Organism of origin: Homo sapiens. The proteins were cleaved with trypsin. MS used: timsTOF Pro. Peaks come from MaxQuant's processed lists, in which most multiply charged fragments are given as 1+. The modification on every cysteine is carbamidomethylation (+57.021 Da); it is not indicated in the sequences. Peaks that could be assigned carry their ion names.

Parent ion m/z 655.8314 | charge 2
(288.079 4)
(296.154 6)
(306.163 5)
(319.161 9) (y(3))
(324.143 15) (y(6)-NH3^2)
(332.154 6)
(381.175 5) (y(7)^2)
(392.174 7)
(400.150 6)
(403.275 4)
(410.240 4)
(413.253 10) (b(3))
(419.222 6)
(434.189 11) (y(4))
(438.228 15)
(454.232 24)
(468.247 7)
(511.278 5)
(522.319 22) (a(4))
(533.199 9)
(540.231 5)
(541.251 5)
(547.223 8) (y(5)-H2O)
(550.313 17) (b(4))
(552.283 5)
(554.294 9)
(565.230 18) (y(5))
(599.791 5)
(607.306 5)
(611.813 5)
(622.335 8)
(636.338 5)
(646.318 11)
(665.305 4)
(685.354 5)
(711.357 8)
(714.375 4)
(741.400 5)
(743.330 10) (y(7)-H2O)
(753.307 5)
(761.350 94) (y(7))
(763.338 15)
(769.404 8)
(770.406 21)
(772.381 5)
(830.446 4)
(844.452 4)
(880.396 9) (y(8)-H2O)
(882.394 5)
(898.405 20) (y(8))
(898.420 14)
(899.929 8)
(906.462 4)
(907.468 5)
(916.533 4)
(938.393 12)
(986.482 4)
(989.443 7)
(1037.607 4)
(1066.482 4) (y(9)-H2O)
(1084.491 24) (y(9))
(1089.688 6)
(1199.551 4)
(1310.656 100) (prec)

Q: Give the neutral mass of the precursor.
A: From (m/z − 1.00728) × 2 we get 1309.648 Da.

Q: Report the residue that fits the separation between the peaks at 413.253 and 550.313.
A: The residue mass of histidine (H) is 137.059, which matches the gap of 137.060.

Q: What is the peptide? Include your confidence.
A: LLWHPVMN[+0.9840]GDK
Estimated confidence: almost certain, 98%
Also possible: nothing close

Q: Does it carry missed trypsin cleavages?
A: No, none.

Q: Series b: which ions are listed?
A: b3 and b4.

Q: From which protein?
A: Myoferlin (MYOF, Q9NZM1), residues 1248 to 1258.

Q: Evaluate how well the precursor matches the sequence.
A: Computed m/z 655.8317, giving -0.5 ppm error.